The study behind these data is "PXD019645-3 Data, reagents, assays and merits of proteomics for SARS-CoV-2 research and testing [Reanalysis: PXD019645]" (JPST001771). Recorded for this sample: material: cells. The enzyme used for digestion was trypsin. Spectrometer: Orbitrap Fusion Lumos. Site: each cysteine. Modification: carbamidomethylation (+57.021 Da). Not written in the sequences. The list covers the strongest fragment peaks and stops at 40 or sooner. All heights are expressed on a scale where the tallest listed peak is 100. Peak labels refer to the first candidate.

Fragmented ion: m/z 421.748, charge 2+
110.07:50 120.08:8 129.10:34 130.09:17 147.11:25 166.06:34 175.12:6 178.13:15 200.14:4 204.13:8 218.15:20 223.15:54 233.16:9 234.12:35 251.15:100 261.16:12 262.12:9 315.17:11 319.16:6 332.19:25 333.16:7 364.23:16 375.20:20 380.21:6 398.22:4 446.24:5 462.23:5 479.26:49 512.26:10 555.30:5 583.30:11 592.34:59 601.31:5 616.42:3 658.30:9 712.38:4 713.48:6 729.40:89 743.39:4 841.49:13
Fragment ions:
y1+ +K	147.11
y2+ +A	218.15
y3+ +N	332.19
y4+ +F	479.26
y5+ +I	592.34
y6+ +H	729.40
b2+ +LH	251.15
b3+ +I	364.23
y1-H2O+	129.10
y1-NH3+	130.09
y2-H2O+	200.14
y3-NH3+	315.17
y4-NH3+	462.23
y6-NH3+	712.38
a2+	223.15
internal IF-CO	233.16
internal FN-CO	234.12
internal IF	261.16
internal FN	262.12
internal FNA	333.16
internal IFN	375.20
internal HIF	398.22
internal IFNA	446.24
internal HIFN	512.26
immonium H	110.07
immonium F	120.08
Best candidate: LHIFNAK
Match probability: 99%
Calculated monoisotopic mass: 841.4810 Da
Intensity explained: 84%
Measured neutral mass: 841.481 Da
Stretches of unproven order: none